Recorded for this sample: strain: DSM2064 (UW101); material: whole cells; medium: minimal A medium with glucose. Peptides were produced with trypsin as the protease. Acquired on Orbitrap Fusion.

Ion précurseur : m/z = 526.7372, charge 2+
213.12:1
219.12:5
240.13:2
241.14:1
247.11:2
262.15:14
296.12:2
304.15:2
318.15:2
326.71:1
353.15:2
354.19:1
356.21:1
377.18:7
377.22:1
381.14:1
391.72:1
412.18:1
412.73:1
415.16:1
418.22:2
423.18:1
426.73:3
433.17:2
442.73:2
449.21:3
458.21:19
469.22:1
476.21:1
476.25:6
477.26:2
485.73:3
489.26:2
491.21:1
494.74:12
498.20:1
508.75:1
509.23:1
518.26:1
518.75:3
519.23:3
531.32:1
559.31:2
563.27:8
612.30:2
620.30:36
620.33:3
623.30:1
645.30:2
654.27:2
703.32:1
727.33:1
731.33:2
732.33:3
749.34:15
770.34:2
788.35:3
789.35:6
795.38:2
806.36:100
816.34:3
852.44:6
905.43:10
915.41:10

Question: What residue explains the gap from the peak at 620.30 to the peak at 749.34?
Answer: The gap comes to 129.04. The residue that fits is glutamate (E), residue mass 129.04.

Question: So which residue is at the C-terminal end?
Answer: Arginine (R)

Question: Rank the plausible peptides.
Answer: M[Oxidation]VGEGSVDSR
Probability: 99%
Could also be: -

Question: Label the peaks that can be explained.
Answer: a2 at 219.12; b3-CH4SO at 240.13; b2 at 247.11; y2 at 262.15; y3 at 377.18; b4-H2O at 415.16; b4 at 433.17; y4 at 476.25; precursor-CH4SO^2+ at 494.74; y5 at 563.27; y6 at 620.30; b8-CH4SO at 727.33; y7-H2O at 731.33; y7-NH3 at 732.33; y7 at 749.34; y8-H2O at 788.35; y8-NH3 at 789.35; y8 at 806.36; y9 at 905.43

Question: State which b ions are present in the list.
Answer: b2 and b4.